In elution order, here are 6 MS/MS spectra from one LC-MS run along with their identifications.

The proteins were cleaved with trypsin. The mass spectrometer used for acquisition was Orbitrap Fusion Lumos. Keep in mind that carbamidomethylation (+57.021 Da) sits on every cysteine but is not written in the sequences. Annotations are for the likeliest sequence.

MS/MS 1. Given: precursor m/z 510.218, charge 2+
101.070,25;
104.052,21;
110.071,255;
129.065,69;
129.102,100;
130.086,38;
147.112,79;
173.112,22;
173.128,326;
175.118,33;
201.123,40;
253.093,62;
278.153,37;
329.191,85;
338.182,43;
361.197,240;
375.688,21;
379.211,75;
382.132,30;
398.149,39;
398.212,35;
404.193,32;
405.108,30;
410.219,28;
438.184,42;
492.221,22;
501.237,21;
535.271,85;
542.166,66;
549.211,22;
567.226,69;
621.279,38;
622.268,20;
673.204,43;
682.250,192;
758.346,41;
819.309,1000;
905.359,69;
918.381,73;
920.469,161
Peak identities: {"147.112": "y1 +K", "278.153": "y2 +M", "438.184": "y3 +C", "567.226": "y4 +E", "682.250": "y5 +D", "819.309": "y6 +H", "918.381": "y7 +V", "201.123": "b2 +TV", "338.182": "b3 +H", "129.102": "y1-H2O", "130.086": "y1-NH3", "549.211": "y4-H2O", "173.128": "a2", "253.093": "internal-HD", "405.108": "internal-DEC", "542.166": "internal-HDEC", "104.052": "imm. M", "110.071": "imm. H"}
Likeliest peptide: TVHDECMK 99%
Modifications: only the fixed ones
Calculated monoisotopic mass: 1018.4212 Da
Bonds covered: 7 of 7

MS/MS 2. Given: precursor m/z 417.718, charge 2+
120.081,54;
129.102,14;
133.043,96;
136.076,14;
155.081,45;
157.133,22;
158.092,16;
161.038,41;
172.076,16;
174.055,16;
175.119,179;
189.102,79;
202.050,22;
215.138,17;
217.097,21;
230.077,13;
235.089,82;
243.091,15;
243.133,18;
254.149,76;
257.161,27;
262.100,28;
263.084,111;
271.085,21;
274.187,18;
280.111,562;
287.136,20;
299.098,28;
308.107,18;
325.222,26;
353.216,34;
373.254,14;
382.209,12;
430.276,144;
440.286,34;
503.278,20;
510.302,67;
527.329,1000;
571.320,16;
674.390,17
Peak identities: {"175.119": "y1 +R", "274.187": "y2 +V", "373.254": "y3 +V", "430.276": "y4 +G", "527.329": "y5 +P", "308.107": "b2 +CF", "158.092": "y1-NH3", "257.161": "y2-NH3", "510.302": "y5-NH3", "133.043": "a1", "280.111": "a2", "155.081": "internal-PG", "254.149": "internal-PGV", "353.216": "internal-PGVV", "120.081": "imm. F"}
Likeliest peptide: CFPGVVR 99%
Modifications: only the fixed ones
Calculated monoisotopic mass: 833.4218 Da
Bonds covered: 5 of 6

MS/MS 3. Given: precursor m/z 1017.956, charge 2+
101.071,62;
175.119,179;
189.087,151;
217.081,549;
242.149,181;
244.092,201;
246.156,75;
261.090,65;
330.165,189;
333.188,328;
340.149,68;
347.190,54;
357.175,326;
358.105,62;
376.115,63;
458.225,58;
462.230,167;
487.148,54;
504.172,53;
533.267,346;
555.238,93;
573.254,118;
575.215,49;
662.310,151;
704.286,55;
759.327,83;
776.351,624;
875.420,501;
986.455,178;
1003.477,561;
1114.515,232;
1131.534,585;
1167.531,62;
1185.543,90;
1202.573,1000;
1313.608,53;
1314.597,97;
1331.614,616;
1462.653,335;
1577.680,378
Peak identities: {"175.119": "y1 +R", "246.156": "y2 +A", "333.188": "y3 +S", "462.230": "y4 +E", "533.267": "y5 +A", "662.310": "y6 +E", "776.351": "y7 +N", "875.420": "y8 +V", "1003.477": "y9 +Q", "1131.534": "y10 +Q", "1202.573": "y11 +A", "1331.614": "y12 +E", "1462.653": "y13 +M", "1577.680": "y14 +D", "217.081": "b2 +SE", "330.165": "b3 +L", "458.225": "b4 +Q", "573.254": "b5 +D", "704.286": "b6 +M", "759.327": "y7-NH3", "986.455": "y9-NH3", "1114.515": "y10-NH3", "1185.543": "y11-NH3", "1313.608": "y12-H2O", "1314.597": "y12-NH3", "555.238": "b5-H2O", "189.087": "a2", "242.149": "internal-LQ", "244.092": "internal-QD", "261.090": "internal-ME", "357.175": "internal-LQD", "358.105": "internal-DME-H2O", "376.115": "internal-DME", "504.172": "internal-QDME", "101.071": "imm. Q"}
Likeliest peptide: SELQDMEAQQVNEAESAR 99%
Modifications: none
Calculated monoisotopic mass: 2033.8960 Da
Bonds covered: 16 of 17

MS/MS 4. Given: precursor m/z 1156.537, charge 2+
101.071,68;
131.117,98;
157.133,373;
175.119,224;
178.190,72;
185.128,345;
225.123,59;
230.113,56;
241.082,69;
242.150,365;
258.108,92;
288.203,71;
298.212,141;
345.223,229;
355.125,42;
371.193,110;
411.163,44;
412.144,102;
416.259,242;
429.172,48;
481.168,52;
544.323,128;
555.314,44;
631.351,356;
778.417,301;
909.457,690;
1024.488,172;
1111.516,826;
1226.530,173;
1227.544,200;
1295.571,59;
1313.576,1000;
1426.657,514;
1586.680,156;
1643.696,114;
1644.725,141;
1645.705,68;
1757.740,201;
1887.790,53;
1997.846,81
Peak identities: {"175.119": "y1 +R", "288.203": "y2 +L", "345.223": "y3 +G", "416.259": "y4 +A", "544.323": "y5 +Q", "631.351": "y6 +S", "778.417": "y7 +F", "909.457": "y8 +M", "1024.488": "y9 +D", "1111.516": "y10 +S", "1226.530": "y11 +D", "1313.576": "y12 +S", "1426.657": "y13 +L", "1586.680": "y14 +C", "1643.696": "y15 +G", "1757.740": "y16 +N", "185.128": "b2 +AI", "298.212": "b3 +L", "555.314": "b5 +QE", "1295.571": "y12-H2O", "1997.846": "y18-NH3", "157.133": "a2", "230.113": "internal-QE-CO", "242.150": "internal-LQ", "258.108": "internal-QE", "371.193": "internal-LQE", "429.172": "internal-QENG", "101.071": "imm. Q"}
Likeliest peptide: AILQENGCLSDSDMFSQAGLR 99%
Modifications: only the fixed ones
Calculated monoisotopic mass: 2311.0573 Da
Bonds covered: 18 of 20

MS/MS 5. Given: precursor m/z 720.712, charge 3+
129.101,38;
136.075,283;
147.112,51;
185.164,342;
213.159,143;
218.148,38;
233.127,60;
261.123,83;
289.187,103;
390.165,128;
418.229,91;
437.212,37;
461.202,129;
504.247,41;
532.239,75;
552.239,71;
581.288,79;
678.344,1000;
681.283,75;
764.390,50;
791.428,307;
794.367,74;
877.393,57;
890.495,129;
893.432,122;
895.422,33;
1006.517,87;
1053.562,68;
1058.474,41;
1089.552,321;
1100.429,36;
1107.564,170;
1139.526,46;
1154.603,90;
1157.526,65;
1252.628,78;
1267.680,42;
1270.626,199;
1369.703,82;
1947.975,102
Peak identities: {"147.112": "y1 +K", "218.148": "y2 +A", "289.187": "y3 +A", "418.229": "y4 +E", "581.288": "y5 +Y", "678.344": "y6 +P", "791.428": "y7 +L", "890.495": "y8 +V", "1053.562": "y9 +Y", "1154.603": "y10 +T", "1267.680": "y11 +L", "1947.975": "y17", "213.159": "b2 +LV", "764.390": "b7", "893.432": "b8 +E", "1006.517": "b9 +L", "1107.564": "b10 +T", "1270.626": "b11 +Y", "1369.703": "b12 +V", "129.101": "y1-H2O", "1089.552": "b10-H2O", "1252.628": "b11-H2O", "185.164": "a2", "233.127": "internal-PY-CO", "261.123": "internal-PY", "390.165": "internal-PYE", "437.212": "internal-IGHE", "461.202": "internal-PYEA", "532.239": "internal-PYEAA", "136.075": "imm. Y"}
Likeliest peptide: LVEDIGHELTYVLPYEAAK 99%
Modifications: none
Calculated monoisotopic mass: 2159.1150 Da
Bonds covered: 13 of 18

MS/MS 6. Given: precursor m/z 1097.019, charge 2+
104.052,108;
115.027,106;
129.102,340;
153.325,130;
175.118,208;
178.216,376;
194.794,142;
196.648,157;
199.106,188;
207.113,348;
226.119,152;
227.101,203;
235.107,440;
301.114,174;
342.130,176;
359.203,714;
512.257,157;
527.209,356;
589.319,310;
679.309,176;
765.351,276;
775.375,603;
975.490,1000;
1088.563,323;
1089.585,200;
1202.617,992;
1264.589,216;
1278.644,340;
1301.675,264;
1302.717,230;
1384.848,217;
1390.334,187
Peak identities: {"175.118": "y1 +R", "359.203": "y3 +PS", "775.375": "y7", "975.490": "y9 +SI", "1202.617": "y11 +NI", "1301.675": "y12 +V", "235.107": "b2 +SF", "207.113": "a2", "199.106": "internal-PE-CO", "227.101": "internal-PE", "301.114": "internal-DGQ", "342.130": "internal-PED", "527.209": "internal-PEDGQ", "104.052": "imm. M"}
Likeliest peptide: SFMPEDGQVNISIGEMVPSR 90%
Modifications: none
Calculated monoisotopic mass: 2192.0242 Da
Bonds covered: 7 of 19